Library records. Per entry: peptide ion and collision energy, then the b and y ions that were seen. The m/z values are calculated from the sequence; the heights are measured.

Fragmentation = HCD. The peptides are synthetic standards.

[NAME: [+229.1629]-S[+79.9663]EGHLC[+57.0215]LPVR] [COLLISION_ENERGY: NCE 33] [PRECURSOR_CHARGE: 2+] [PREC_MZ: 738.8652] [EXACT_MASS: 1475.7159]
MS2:
#1 175.119 <100> y1
#2 371.240 <85> y3
#3 397.169 <40> b1
#4 417.191 <8> b5++
#5 447.753 <5> y7++
#6 484.324 <31> y4
#7 497.207 <23> b6++
#8 526.211 <16> b2
#9 553.749 <16> b7++
#10 583.233 <14> b3
#11 644.355 <96> y5
#12 720.292 <16> b4
#13 757.439 <45> y6
#14 833.376 <15> b5
#15 894.498 <21> y7
#16 951.519 <63> y8
#17 1080.562 <37> y9
#18 1106.490 <9> b7
END

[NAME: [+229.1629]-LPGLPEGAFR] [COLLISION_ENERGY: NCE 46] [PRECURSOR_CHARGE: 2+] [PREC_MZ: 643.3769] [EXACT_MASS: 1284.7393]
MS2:
#1 175.119 <88> y1
#2 322.187 <13> y2
#3 338.674 <2> y6++
#4 343.254 <100> b1
#5 393.224 <8> y3
#6 440.307 <6> b2
#7 450.246 <88> y4
#8 497.328 <49> b3
#9 579.289 <8> y5
#10 610.413 <55> b4
#11 676.341 <46> y6
#12 789.425 <6> y7
#13 836.508 <2> b6
#14 846.447 <14> y8
#15 893.529 <4> b7
#16 943.500 <69> y9
#17 964.567 <1> b8
END

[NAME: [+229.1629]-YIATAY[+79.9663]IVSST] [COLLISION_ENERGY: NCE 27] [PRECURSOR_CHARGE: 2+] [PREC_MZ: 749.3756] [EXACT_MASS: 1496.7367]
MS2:
#1 120.066 <5> y1
#2 207.098 <13> y2
#3 294.130 <10> y3
#4 506.318 <5> b2
#5 577.355 <12> b3
#6 678.402 <10> b4
#7 992.469 <100> b6
#8 1105.553 <67> b7
#9 1204.622 <60> b8
#10 1291.654 <13> b9
END

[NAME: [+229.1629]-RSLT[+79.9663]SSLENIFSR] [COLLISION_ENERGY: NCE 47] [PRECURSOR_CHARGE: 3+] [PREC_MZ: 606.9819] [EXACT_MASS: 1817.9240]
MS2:
#1 175.119 <100> y1
#2 193.639 <52> b1++
#3 237.155 <64> b2++
#4 262.151 <41> y2
#5 293.697 <14> b3++
#6 386.271 <13> b1
#7 409.219 <70> y3
#8 473.303 <11> b2
#9 522.303 <35> y4
#10 636.346 <68> y5
#11 765.389 <51> y6
#12 767.401 <3> b4
#13 878.473 <15> y7
#14 965.505 <12> y8
#15 1052.537 <10> y9
END

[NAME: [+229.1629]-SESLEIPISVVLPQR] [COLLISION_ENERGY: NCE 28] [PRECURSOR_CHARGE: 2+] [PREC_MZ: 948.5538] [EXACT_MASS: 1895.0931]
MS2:
#1 175.119 <7> y1
#2 317.202 <9> b1
#3 400.230 <26> y3
#4 446.245 <21> b2
#5 513.314 <9> y4
#6 533.277 <13> b3
#7 612.383 <8> y5
#8 646.361 <19> b4
#9 711.451 <4> y6
#10 775.404 <54> b5
#11 798.483 <10> y7
#12 888.488 <100> b6
#13 1008.620 <95> y9
#14 1098.624 <8> b8
#15 1121.704 <23> y10
#16 1185.656 <4> b9
#17 1250.747 <18> y11
#18 1284.725 <5> b10
#19 1363.831 <8> y12
#20 1383.793 <7> b11
#21 1450.863 <15> y13
#22 1579.905 <4> y14
END

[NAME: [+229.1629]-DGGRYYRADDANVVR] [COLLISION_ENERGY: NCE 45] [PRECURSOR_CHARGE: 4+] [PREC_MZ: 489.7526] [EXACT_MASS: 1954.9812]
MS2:
#1 175.119 <100> y1
#2 274.187 <28> y2
#3 308.174 <24> b4++
#4 345.197 <31> b1
#5 366.528 <7> b7+++
#6 373.256 <16> y3
#7 389.706 <8> b5++
#8 390.207 <4> b8+++
#9 402.219 <10> b2
#10 428.549 <23> b9+++
#11 459.240 <14> b3
#12 466.892 <34> b10+++
#13 471.238 <12> b6++
#14 487.299 <20> y4
#15 490.571 <5> b11+++
#16 528.585 <15> b12+++
#17 537.938 <7> y14+++
#18 549.288 <4> b7++
#19 558.336 <30> y5
#20 584.807 <5> b8++
#21 589.799 <3> y10++
#22 642.320 <4> b9++
#23 671.331 <5> y11++
#24 673.363 <14> y6
#25 699.834 <5> b10++
#26 788.390 <4> y7
#27 792.374 <6> b12++
#28 859.427 <5> y8
END